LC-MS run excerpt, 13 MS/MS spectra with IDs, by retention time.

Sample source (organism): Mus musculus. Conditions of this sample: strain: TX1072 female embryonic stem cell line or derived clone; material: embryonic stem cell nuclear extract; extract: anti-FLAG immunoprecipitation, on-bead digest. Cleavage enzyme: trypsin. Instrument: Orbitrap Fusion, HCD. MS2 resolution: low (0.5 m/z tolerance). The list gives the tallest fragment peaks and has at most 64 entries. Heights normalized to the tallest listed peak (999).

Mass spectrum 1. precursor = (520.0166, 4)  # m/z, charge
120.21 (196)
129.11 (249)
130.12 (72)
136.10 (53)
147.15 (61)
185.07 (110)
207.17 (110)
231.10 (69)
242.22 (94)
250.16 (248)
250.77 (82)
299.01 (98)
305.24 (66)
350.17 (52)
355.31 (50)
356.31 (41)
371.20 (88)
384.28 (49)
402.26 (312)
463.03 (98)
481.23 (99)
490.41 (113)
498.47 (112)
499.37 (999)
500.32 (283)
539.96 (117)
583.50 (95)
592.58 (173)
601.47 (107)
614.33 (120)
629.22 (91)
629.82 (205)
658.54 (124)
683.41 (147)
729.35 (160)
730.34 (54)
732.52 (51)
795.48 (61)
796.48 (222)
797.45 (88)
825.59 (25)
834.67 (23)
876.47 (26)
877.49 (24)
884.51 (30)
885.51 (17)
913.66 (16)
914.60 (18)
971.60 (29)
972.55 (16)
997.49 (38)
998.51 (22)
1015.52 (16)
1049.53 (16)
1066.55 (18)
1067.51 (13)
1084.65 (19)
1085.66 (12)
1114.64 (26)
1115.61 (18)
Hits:
  ETGKLKGEATVSFDDPPSAK: 0.99
Matched intensity: 57%
Cleavages seen: 11 of 19
Interpreted peaks: y1+ = 147.15; y3+ = 305.24; y4+ = 402.26; y5+ = 499.37; y5++ = 250.16; y6+ = 614.33; y7+ = 729.35; y8+ = 876.47; b2+ = 231.10; b9+ = 914.60; b10+ = 1015.52; b11+ = 1114.64; b12++ = 601.47; b14++ = 732.52; y1-H2O+ = 129.11; y4-H2O+ = 384.28; y5-H2O+ = 481.23; b8-H2O+ = 825.59; b10-H2O+ = 997.49; b12-H2O++ = 592.58; imm F = 120.21; y5+ M+1 = 500.32; y7+ M+1 = 730.34; b11+ M+1 = 1115.61

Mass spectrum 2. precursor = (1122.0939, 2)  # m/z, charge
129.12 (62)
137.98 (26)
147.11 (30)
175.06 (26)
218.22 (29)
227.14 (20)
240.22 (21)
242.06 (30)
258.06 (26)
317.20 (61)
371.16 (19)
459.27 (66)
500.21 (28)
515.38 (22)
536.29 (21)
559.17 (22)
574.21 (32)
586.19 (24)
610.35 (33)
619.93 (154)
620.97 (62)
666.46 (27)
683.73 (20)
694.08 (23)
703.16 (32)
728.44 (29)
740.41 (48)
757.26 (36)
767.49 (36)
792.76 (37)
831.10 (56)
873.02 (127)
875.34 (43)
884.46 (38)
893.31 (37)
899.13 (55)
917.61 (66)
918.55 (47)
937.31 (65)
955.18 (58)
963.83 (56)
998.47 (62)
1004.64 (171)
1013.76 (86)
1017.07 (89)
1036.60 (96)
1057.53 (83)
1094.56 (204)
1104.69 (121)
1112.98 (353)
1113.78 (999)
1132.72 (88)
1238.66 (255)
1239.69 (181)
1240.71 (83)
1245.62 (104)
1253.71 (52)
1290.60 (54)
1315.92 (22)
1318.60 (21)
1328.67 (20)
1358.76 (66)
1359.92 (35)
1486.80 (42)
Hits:
  QLEEKEKLLATEQEDAAVAK: 0.99
Matched intensity: 33%
Cleavages seen: 11 of 19
From protein: Ribosome-binding protein 1 (Rrbp1, Q6ZPS0)
Interpreted peaks: y1+ = 147.11; y2+ = 218.22; y3+ = 317.20; y5+ = 459.27; y6+ = 574.21; y11+ = 1132.72; y12+ = 1245.62; y13+ = 1358.76; y14+ = 1486.80; b2+ = 242.06; b4+ = 500.21; b6+ = 757.26; b8+ = 998.47; b18++ = 1013.76; y1-H2O+ = 129.12; b5-H2O+ = 610.35; b6-NH3+ = 740.41; b9-NH3+ = 1094.56; b18-H2O++ = 1004.64; precursor-H2O++ = 1112.98; y13+ M+1 = 1359.92

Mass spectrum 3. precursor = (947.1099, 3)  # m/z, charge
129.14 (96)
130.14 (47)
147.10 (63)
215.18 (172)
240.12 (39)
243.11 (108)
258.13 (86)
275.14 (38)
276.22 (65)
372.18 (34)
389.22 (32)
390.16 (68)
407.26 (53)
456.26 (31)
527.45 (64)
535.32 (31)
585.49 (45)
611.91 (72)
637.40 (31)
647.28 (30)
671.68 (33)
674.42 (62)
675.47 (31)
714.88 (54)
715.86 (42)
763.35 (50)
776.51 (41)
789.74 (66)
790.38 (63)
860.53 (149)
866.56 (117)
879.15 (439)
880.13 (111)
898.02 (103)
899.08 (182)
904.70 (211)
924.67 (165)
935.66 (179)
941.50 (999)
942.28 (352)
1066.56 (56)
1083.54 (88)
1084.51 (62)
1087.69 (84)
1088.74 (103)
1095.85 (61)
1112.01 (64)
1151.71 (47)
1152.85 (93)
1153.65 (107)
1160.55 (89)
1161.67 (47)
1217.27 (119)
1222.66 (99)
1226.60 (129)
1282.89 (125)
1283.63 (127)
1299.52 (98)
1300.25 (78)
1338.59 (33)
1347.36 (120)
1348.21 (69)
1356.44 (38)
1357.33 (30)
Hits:
  EIFMQVEDERRHADQYKEQMEK: 0.90
Matched intensity: 49%
Cleavages seen: 8 of 21
From protein: Myosin-10 (Myh10, Q61879)
Interpreted peaks: y1+ = 147.10; y2+ = 276.22; y3+ = 407.26; y4+ = 535.32; y8+ = 1083.54; y14++ = 924.67; y20++ = 1299.52; y20+++ = 866.56; b2+ = 243.11; b14++ = 879.15; b17++ = 1088.74; b18++ = 1152.85; b19++ = 1217.27; b20++ = 1282.89; y1-H2O+ = 129.14; y2-H2O+ = 258.13; y3-H2O+ = 389.22; y5-NH3+ = 647.28; y8-NH3+ = 1066.56; b3-H2O+ = 372.18; a2+ = 215.18; precursor-H2O+++ = 941.50; y8+ M+1 = 1084.51

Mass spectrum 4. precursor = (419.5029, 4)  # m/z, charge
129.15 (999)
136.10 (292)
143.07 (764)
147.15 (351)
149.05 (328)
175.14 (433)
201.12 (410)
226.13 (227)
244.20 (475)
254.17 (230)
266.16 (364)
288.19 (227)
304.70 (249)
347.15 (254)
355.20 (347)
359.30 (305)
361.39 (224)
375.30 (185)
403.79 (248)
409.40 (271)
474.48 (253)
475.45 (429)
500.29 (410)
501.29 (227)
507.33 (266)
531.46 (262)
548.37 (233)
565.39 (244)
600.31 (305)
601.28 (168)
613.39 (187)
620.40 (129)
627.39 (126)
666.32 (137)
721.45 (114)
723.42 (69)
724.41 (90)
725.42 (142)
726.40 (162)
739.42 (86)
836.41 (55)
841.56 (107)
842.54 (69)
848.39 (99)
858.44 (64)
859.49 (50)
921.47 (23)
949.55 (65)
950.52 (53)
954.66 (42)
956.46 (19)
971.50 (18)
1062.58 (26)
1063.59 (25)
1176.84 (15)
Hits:
  HQVKDLLDLIKQPK: 0.99
Matched intensity: 43%
Cleavages seen: 9 of 13
From protein: Sister chromatid cohesion protein PDS5 homolog B (Pds5b, Q4VA53)
Interpreted peaks: y1+ = 147.15; y2+ = 244.20; y4+ = 500.29; y5+ = 613.39; y6+ = 726.40; y7+ = 841.56; y8+ = 954.66; b2+ = 266.16; b5++ = 304.70; b6+ = 721.45; b6++ = 361.39; b8+ = 949.55; b8++ = 475.45; b9+ = 1062.58; y1-H2O+ = 129.15; y2-H2O+ = 226.13; b3-H2O+ = 347.15; b9+++ or y3-NH3+ = 355.20; y7+ M+1 = 842.54

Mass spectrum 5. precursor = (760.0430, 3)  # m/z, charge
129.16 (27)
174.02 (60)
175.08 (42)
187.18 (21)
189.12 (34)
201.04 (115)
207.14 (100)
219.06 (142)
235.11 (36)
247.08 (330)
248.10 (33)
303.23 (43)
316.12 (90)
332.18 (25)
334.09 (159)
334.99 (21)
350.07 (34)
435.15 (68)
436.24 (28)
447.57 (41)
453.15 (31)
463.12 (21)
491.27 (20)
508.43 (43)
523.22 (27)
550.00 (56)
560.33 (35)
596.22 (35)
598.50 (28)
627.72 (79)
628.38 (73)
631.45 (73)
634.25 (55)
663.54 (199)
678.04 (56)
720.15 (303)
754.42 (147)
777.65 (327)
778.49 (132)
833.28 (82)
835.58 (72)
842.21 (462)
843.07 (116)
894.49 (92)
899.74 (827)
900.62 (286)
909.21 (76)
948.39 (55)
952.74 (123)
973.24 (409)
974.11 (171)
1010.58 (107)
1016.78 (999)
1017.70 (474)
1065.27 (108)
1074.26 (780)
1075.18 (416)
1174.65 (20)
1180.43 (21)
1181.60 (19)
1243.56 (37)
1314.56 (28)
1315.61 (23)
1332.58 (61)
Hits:
  MDSFDEDLARPSGLLAQERK: 0.99
Matched intensity: 64%
Cleavages seen: 13 of 19
From protein: Thyroid hormone receptor-associated protein 3 (Thrap3, Q569Z6)
Interpreted peaks: y2+ = 303.23; y4+ = 560.33; y5+ = 631.45; y10++ = 550.00; y11++ = 627.72; y12++ = 663.54; y13++ = 720.15; y14++ = 777.65; y15++ = 842.21; y16++ = 899.74; y17++ = 973.24; y18++ = 1016.78; y19++ = 1074.26; b2+ = 247.08; b3+ = 334.09; b5+ = 596.22; b10+ = 1180.43; y1-H2O+ = 129.16; y19-H2O++ = 1065.27; b4-H2O+ = 463.12; a2+ = 219.06; a4+ = 453.15; b3-H2O+ or y5++ = 316.12; y15-H2O++ or y15-NH3++ = 833.28; precursor-H2O+++ = 754.42; b10+ M+1 = 1181.60

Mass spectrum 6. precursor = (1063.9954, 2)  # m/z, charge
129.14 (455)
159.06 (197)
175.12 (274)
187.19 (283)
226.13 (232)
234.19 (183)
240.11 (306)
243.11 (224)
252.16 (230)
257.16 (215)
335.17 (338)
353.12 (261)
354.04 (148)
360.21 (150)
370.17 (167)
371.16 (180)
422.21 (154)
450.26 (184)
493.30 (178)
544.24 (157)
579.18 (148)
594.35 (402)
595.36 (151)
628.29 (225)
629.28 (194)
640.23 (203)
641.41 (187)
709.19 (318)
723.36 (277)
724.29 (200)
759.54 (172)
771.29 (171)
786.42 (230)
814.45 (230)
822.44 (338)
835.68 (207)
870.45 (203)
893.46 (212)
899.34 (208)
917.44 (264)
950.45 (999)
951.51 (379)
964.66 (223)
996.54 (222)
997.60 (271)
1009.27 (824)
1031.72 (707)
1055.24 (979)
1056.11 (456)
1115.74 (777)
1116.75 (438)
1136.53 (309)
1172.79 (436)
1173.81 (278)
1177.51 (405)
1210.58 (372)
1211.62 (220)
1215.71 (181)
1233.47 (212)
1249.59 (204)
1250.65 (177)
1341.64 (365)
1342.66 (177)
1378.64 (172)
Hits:
  NQQDDGKMFIGGLSWDTSK: 0.99
Matched intensity: 40%
Cleavages seen: 10 of 18
From protein: Heterogeneous nuclear ribonucleoprotein D-like (Hnrnpdl, Q9Z130)
Interpreted peaks: y2+ = 234.19; y3+ = 335.17; y4+ = 450.26; y6+ = 723.36; y8+ = 893.46; y9+ = 950.45; y11+ = 1210.58; y12+ = 1341.64; b2+ = 243.11; b3+ = 371.16; b7+ = 786.42; b8+ = 917.44; b10+ = 1177.51; y1-H2O+ = 129.14; b2-NH3+ = 226.13; b3-H2O+ = 353.12; b6-H2O+ = 640.23; b8-H2O+ = 899.34; precursor-H2O++ = 1055.24; imm W = 159.06; y9+ M+1 = 951.51; y11+ M+1 = 1211.62; y12+ M+1 = 1342.66

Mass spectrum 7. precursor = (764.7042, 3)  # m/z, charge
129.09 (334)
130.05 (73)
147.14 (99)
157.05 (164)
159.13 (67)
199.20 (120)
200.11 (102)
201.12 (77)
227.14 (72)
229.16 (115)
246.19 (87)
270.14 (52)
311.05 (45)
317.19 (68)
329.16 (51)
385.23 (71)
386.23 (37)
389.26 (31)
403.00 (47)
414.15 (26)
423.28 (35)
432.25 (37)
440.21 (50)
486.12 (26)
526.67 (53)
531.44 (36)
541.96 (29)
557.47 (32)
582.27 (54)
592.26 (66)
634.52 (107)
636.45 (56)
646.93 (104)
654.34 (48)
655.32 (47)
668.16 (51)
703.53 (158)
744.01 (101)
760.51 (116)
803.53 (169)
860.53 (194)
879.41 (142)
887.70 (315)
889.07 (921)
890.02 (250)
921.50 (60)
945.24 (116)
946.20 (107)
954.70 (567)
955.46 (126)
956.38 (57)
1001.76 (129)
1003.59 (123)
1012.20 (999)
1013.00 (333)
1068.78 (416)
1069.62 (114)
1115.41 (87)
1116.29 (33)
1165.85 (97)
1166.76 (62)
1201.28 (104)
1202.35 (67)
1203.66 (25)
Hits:
  GVIDMGNSLIERGACAGSEDAVK: 0.99
Matched intensity: 62%
Cleavages seen: 14 of 22
From protein: Spectrin alpha chain, non-erythrocytic 1 (Sptan1, P16546)
Interpreted peaks: y1+ = 147.14; y2+ = 246.19; y3+ = 317.19; y3++ = 159.13; y4+ = 432.25; y9+ = 879.41; y9++ = 440.21; y12++ = 582.27; y13++ = 646.93; y14++ = 703.53; y16++ = 803.53; y17++ = 860.53; y18++ = 889.07; y19++ = 954.70; y20++ = 1012.20; y21++ = 1068.78; b2+ = 157.05; b3+ = 270.14; b4+ = 385.23; b9+ = 887.70; y2-NH3+ = 229.16; y4-H2O+ = 414.15; b12-H2O++ = 634.52; a2+ or y1-H2O+ = 129.09

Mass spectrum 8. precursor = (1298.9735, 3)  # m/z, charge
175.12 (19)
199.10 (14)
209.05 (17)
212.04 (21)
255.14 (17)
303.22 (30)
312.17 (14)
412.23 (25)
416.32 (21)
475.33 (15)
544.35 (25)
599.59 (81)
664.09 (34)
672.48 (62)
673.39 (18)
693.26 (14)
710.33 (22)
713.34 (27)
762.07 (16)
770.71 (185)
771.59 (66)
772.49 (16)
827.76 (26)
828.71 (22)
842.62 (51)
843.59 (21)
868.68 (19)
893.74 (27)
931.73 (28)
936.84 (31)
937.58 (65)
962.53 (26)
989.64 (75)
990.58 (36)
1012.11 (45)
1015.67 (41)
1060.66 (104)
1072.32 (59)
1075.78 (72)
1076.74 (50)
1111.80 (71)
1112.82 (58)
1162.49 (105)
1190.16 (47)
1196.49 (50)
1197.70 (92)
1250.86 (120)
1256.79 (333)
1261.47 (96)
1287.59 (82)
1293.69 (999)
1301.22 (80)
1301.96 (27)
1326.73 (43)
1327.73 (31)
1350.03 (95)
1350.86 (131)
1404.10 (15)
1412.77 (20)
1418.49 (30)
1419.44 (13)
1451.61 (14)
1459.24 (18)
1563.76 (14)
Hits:
  GGPAEGQLQENDRVAMVNGVSMDNVEHAFAVQQLRK: 0.99
Matched intensity: 31%
Cleavages seen: 18 of 35
From protein: Tight junction protein 1 (Tjp1, P39447)
Interpreted peaks: y2+ = 303.22; y3+ = 416.32; y4+ = 544.35; y5+ = 672.48; y7+ = 842.62; y8+ = 989.64; y9+ = 1060.66; y10+ = 1197.70; y10++ = 599.59; y11+ = 1326.73; y11++ = 664.09; y13++ = 770.71; y15++ = 893.74; y19++ = 1072.32; b3+ = 212.04; b5+ = 412.23; b8+ = 710.33; b12+ = 1196.49; b19++ = 962.53; b20++ = 1012.11; b26++ or y24++ = 1350.03; y5+ M+1 = 673.39; y7+ M+1 = 843.59; y8+ M+1 = 990.58; y11+ M+1 = 1327.73

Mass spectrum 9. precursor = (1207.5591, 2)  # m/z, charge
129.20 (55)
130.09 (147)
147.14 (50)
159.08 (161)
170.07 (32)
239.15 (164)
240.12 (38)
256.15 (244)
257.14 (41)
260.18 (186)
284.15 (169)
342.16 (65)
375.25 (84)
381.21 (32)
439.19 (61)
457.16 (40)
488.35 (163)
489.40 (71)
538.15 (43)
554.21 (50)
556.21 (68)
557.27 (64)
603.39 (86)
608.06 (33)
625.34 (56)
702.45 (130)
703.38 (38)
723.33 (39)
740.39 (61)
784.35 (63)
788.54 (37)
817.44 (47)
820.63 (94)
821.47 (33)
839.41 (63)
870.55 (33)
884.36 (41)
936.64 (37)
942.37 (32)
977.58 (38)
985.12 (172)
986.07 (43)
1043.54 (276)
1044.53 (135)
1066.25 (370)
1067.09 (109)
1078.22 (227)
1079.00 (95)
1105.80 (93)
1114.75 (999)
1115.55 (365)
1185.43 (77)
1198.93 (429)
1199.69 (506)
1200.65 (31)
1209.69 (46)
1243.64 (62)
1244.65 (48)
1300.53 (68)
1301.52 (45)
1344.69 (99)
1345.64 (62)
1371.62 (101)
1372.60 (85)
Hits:
  WPPEDDVCKTEAPEDVDLDLK: 0.99
Matched intensity: 65%
Cleavages seen: 17 of 20
From protein: LIM domain and actin-binding protein 1 (Lima1, Q9ERG0)
Interpreted peaks: y1+ = 147.14; y2+ = 260.18; y3+ = 375.25; y4+ = 488.35; y5+ = 603.39; y6+ = 702.45; y7+ = 817.44; y9+ = 1043.54; y11+ = 1243.64; y12+ = 1344.69; y14++ = 788.54; y19++ = 1066.25; b2+ = 284.15; b3+ = 381.21; b5+ = 625.34; b6+ = 740.39; b7+ = 839.41; b8+ = 942.37; b11+ = 1300.53; b12+ = 1371.62; b19++ = 1078.22; y1-H2O+ = 129.20; y1-NH3+ = 130.09; y20-H2O++ = 1105.80; b6-NH3+ = 723.33; a2+ = 256.15; y20++ or y10+ = 1114.75; precursor-H2O++ = 1198.93; y4+ M+1 = 489.40; y6+ M+1 = 703.38; y9+ M+1 = 1044.53; y11+ M+1 = 1244.65; b11+ M+1 = 1301.52; y12+ M+1 = 1345.64; b12+ M+1 = 1372.60

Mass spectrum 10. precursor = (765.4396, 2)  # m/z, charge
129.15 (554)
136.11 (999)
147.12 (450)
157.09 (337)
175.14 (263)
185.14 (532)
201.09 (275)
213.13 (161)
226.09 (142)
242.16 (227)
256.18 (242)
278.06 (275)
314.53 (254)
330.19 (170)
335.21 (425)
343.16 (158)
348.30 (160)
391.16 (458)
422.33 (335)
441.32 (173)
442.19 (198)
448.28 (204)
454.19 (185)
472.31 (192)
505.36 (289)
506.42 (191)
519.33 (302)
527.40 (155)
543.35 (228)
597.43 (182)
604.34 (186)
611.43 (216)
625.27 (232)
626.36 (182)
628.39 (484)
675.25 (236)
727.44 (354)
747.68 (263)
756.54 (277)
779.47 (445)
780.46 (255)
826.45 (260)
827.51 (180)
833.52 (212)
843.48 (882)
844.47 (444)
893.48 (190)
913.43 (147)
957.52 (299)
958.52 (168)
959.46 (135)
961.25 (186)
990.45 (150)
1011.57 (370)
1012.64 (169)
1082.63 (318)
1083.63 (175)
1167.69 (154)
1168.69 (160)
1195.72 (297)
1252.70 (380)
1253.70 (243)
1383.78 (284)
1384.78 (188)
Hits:
  LSVLRAELEALGMK: 0.99
Matched intensity: 30%
Cleavages seen: 6 of 13
From protein: HIRA-interacting protein 3 (Hirip3, Q8BLH7)
Interpreted peaks: y1+ = 147.12; y2+ = 278.06; y3+ = 335.21; y4+ = 448.28; y5+ = 519.33; b2+ = 201.09; b9+ = 1011.57; b10+ = 1082.63; b11+ = 1195.72; b12+ = 1252.70; b13+ = 1383.78; y1-H2O+ = 129.15; a11+ = 1167.69; precursor-H2O++ = 756.54; b9+ M+1 = 1012.64; b10+ M+1 = 1083.63; b12+ M+1 = 1253.70; b13+ M+1 = 1384.78

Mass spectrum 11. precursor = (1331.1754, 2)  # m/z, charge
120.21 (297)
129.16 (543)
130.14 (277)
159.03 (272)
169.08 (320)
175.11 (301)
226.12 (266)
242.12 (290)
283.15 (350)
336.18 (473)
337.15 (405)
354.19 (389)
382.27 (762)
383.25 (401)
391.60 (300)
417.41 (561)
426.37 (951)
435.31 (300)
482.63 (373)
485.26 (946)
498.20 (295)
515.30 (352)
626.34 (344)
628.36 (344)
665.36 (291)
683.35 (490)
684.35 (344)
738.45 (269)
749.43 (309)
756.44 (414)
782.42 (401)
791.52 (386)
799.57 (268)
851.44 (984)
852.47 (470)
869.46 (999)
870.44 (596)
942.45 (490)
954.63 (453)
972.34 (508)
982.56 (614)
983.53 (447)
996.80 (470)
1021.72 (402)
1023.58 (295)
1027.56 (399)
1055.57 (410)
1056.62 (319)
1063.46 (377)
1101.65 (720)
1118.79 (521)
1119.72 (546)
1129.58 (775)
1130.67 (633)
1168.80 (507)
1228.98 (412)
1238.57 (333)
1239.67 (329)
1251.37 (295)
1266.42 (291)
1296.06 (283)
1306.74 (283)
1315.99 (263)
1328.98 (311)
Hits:
  LQQEKEWLLAEETAATASAIEAMK: 0.90
Matched intensity: 15%
Cleavages seen: 7 of 23
From protein: TRIO and F-actin-binding protein (Triobp, Q99KW3)
Interpreted peaks: y7+ = 749.43; y11+ = 1063.46; b2+ = 242.12; b6+ = 756.44; b7+ = 942.45; b8+ = 1055.57; b9+ = 1168.80; y1-H2O+ = 129.16; b6-H2O+ = 738.45; imm W = 159.03; b8+ M+1 = 1056.62

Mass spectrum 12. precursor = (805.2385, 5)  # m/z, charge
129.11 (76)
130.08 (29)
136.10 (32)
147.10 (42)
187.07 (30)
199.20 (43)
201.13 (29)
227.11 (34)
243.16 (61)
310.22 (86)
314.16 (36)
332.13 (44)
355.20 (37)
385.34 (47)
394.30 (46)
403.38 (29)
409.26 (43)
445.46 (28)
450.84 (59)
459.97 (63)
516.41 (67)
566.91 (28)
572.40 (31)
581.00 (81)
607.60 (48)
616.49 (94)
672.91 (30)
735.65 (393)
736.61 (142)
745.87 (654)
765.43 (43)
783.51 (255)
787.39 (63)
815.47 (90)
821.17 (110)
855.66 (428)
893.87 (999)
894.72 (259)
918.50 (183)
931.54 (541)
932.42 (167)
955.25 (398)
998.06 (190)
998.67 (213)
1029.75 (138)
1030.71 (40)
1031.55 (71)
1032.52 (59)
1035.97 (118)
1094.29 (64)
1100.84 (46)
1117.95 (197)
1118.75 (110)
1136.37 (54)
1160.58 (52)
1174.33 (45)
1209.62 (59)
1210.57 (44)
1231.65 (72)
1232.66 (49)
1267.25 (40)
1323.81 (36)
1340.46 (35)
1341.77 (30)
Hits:
  KDGSASGTTLLEALDCILPPTRPTDKPLRLPLQDVYK: 0.90
Matched intensity: 69%
Cleavages seen: 15 of 36
From protein: Elongation factor 1-alpha 1 (Eef1a1, P10126)
Interpreted peaks: y1+ = 147.10; y2+ = 310.22; y3+ = 409.26; y6+ = 765.43; y11+ = 1341.77; y12++ = 735.65; y19++ = 1117.95; y19+++ = 745.87; y20++ = 1174.33; y20+++ = 783.51; y21+++ = 821.17; y23+++ = 893.87; y24+++ = 931.54; y25+++ = 955.25; y26+++ = 998.06; y27+++ = 1035.97; b9++ = 403.38; b10+ = 918.50; b10++ = 459.97; b11+ = 1031.55; b11++ = 516.41; b12+ = 1160.58; b12++ = 581.00; b13+ = 1231.65; b13++ = 616.49; b14++ = 672.91; y1-H2O+ = 129.11; y11-H2O+ = 1323.81; y27-H2O+++ = 1029.75; b2-NH3+ = 227.11; b9-H2O+ = 787.39; imm Y = 136.10; b11+ M+1 = 1032.52; b13+ M+1 = 1232.66

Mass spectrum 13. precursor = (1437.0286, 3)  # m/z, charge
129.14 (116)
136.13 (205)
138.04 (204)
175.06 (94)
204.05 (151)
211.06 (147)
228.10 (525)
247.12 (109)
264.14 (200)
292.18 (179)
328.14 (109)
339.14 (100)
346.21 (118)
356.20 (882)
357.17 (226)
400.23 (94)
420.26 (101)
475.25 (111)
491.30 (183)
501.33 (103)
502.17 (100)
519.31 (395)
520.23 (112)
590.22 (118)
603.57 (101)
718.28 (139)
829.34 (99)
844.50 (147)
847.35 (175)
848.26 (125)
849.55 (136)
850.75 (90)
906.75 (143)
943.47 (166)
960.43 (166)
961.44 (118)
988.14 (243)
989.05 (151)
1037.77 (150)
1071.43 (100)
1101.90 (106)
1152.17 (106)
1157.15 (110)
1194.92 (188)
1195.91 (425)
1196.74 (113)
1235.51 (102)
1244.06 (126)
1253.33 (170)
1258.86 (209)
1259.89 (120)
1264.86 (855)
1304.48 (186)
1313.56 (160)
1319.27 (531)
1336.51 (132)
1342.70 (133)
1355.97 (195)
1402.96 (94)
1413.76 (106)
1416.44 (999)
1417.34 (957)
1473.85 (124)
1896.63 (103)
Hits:
  VQQYPFTEDQEIPETDWEVYLRETANAIVSQQTPQR: 0.90
Matched intensity: 41%
Cleavages seen: 14 of 35
From protein: Replication factor C subunit 3 (Rfc3, Q8R323)
Interpreted peaks: y1+ = 175.06; y3+ = 400.23; y4+ = 501.33; y7+ = 844.50; y8+ = 943.47; y13+ = 1413.76; y17++ = 988.14; y18++ = 1037.77; y19++ = 1101.90; y20++ = 1194.92; y24++ = 1416.44; b2+ = 228.10; b3+ = 356.20; b4+ = 519.31; b2-NH3+ = 211.06; b3-NH3+ = 339.14; b7-NH3+ = 847.35; a3+ = 328.14; a4+ = 491.30; imm Y = 136.13; b3+ M+1 = 357.17; b4+ M+1 = 520.23